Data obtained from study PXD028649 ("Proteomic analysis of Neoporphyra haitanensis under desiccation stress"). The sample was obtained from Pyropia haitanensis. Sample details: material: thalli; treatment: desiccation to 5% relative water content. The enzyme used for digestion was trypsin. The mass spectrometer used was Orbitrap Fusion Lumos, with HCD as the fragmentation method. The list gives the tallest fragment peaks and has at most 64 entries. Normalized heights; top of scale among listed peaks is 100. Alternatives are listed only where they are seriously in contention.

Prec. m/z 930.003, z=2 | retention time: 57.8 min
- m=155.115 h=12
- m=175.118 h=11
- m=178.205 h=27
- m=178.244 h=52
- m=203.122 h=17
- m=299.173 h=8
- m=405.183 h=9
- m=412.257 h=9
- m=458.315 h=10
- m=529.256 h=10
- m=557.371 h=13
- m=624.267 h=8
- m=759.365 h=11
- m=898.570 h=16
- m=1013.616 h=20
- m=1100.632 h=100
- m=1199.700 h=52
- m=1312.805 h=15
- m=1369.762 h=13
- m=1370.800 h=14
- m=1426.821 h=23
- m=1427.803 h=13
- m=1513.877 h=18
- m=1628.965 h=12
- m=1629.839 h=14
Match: VMDSGGLVSDEIVVGLIR
ID confidence: confident
PTMs: none; Chemical formula: C80H139N21O27S; Bonds covered: 10 of 17; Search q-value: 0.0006; Order not shown by the fragments: V1-D3, E11-V13, G15-I17
Matched peaks:
  175.118 y1
  458.315 y4
  557.371 y5
  898.570 y8
  1013.616 y9
  1100.632 y10
  1199.700 y11
  1312.805 y12
  1426.821 y14
  1513.877 y15
  759.365 b8
  203.122 a2